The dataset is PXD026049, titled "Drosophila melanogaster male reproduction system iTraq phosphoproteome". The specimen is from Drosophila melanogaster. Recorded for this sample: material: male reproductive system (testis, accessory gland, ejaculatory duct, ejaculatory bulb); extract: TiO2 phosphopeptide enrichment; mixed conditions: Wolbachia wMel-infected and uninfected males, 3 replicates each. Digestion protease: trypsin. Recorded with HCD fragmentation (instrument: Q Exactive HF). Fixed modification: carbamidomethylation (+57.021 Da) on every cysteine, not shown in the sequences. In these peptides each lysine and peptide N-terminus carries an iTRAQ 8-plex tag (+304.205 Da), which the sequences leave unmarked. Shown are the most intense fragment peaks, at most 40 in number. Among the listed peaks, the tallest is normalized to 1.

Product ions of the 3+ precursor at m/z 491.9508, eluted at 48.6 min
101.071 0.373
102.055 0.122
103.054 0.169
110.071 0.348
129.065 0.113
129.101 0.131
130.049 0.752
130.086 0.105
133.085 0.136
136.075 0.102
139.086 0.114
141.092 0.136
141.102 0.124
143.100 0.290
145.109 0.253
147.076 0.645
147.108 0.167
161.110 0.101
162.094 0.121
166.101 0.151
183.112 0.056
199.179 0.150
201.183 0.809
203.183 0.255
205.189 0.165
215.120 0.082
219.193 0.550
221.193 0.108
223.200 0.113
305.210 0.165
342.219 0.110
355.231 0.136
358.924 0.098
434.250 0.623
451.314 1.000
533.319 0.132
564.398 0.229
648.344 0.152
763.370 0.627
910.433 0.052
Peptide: EVDDFLK
P(correct): 0.99
Other possibilities: none close
Formula: C53[13C]14H108N14[15N]2O20; Error: -2.1 ppm; Matched intensity: 31%; Observed mass: 1472.831 Da; Order not fixed by the main ion series: none
Peaks accounted for:
m/z 102.055: immonium E
m/z 305.210: intact tag
m/z 434.250: b1
m/z 451.314: y1
m/z 533.319: b2
m/z 564.398: y2
m/z 648.344: b3
m/z 763.370: b4
m/z 910.433: b5